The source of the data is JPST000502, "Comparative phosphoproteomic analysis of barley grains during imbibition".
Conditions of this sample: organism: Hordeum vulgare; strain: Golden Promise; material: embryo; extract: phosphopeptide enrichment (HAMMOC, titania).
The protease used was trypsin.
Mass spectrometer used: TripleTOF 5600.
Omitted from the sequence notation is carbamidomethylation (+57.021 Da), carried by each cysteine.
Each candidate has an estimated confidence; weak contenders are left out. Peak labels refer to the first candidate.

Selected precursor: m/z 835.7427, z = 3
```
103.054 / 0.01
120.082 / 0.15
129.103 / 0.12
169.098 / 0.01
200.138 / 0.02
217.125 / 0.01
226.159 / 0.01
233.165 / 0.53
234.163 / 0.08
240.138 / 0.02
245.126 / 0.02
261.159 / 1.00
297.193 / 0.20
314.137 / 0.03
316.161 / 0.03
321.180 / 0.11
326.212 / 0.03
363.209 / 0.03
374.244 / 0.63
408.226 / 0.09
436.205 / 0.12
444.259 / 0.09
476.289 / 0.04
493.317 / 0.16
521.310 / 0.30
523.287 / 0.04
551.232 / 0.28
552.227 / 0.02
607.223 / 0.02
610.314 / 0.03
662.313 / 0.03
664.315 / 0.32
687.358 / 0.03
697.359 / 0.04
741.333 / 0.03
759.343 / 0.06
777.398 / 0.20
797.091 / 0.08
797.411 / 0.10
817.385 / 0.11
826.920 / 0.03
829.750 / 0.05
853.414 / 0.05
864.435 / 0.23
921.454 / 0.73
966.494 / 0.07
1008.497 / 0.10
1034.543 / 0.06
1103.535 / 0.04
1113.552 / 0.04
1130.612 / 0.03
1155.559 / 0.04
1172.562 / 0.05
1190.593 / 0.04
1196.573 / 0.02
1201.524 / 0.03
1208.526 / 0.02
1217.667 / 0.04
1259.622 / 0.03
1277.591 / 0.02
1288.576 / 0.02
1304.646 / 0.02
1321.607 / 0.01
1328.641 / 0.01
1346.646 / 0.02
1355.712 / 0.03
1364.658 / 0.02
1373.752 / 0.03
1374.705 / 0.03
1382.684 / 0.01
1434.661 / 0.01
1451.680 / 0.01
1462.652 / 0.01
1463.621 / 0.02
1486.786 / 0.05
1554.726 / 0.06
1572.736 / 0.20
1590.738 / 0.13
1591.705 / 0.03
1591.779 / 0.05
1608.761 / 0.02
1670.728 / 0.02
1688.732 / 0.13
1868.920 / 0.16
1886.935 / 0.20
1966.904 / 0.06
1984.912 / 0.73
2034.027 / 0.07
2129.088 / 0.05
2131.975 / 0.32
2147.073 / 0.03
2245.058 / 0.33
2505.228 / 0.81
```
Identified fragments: imm. F = 120.082; y1-18 = 129.103; internal PA = 169.098; internal AK = 200.138; a2 = 233.165; b2 = 261.159; internal PAK = 297.193; internal PES = 314.137; y3 = 321.180; b3 = 374.244; internal FLF = 408.226; y4 = 436.205; internal FPAK = 444.259; a4 = 493.317; b4 = 521.310; internal PAKPE = 523.287; y5 = 551.232; y6 = 664.315; b13-98^2+ = 687.358; y7 = 777.398; precursor-18^3+ = 829.750; y8 = 864.435; y9 = 921.454; y10 = 1034.543; b10 = 1130.612; y12-98 = 1190.593; y22^2+ = 1196.573; y11 = 1201.524; b11 = 1217.667; y12 = 1288.576; y14-98 = 1364.658; y14 = 1462.652; b14-98 = 1486.786; y16-98 = 1590.738; y15 = 1591.705; y16-18 = 1670.728; y16 = 1688.732; y19-98 = 1886.935; y19-18 = 1966.904; y19 = 1984.912; y20-98 = 2034.027; y20 = 2131.975; y21-98 = 2147.073; y21 = 2245.058; precursor = 2505.228
Proposed sequence: LFLFPAKPESSSS[Phospho]LGSLLDDSSK
Assignment confidence: possible
Close rivals: LFLFPAKPESSS[Phospho]SLGSLLDDSSK - unlikely